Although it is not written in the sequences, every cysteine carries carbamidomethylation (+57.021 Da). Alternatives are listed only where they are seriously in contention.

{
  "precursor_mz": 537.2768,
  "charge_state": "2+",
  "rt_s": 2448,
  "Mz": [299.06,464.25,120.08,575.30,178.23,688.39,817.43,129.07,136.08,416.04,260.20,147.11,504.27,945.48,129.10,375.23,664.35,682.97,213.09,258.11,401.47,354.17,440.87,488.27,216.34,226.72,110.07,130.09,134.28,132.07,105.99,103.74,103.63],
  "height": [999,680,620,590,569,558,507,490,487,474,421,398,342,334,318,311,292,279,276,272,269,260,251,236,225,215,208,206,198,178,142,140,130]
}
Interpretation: GAQEIAEDIK (confidence 99%)
Modifications: none; Chemical formula: C45H76N12O18; Precursor error: -0.9 ppm; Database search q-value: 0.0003; Species: Plasmodium berghei; Stretches of unproven order: G1-A2
What each peak is:
mz,ion
129.07,b2
129.10,y1-H2O
130.09,y1-NH3
147.11,y1
258.11,internal QE
260.20,y2
375.23,y3
464.25,y8-H2O++
504.27,y4
575.30,y5
688.39,y6
817.43,y7

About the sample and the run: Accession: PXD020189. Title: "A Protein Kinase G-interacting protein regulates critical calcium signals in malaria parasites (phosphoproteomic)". The sample analysed here came from Plasmodium berghei ANKA. Sample conditions: strain: ANKA. The enzyme used for digestion was trypsin. Spectrometer: Orbitrap Fusion Lumos.